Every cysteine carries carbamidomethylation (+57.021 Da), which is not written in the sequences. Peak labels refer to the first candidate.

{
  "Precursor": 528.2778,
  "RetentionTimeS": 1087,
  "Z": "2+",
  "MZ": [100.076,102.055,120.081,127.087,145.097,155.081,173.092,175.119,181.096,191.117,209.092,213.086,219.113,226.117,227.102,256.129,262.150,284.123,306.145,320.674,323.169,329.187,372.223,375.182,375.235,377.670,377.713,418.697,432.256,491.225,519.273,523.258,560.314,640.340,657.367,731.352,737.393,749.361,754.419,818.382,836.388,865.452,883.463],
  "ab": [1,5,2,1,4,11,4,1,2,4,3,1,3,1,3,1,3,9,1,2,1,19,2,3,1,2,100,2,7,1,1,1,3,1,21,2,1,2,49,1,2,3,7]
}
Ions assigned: 102.055 (imm. E) | 145.097 (a2) | 155.081 (b2-H2O) | 173.092 (b2) | 175.119 (y1) | 209.092 (EP-H2O internal) | 226.117 (PQ internal) | 227.102 (EP internal) | 262.150 (y2) | 284.123 (b3-H2O) | 320.674 (y6-NH3++) | 323.169 (PPQ internal) | 329.187 (y6++) | 375.235 (y3) | 377.713 (y7++) | 432.256 (y4) | 519.273 (precursor-H2O++) | 560.314 (y5) | 640.340 (y6-NH3) | 657.367 (y6) | 737.393 (y7-NH3) | 754.419 (y7) | 865.452 (y8-H2O) | 883.463 (y8)
Best candidate: ATEPPQGLSR (confident)
Molecular formula: C44H74N14O16; Calculated monoisotopic mass: 1054.5407 Da; Mass error: +0.3 ppm; Share of listed intensity explained: 88%; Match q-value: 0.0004

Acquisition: Sample details: run type: standard; material: synthetic tryptic peptide pool. Note that the data were acquired on Orbitrap Fusion ETD with HCD fragmentation. Source: synthetic peptides.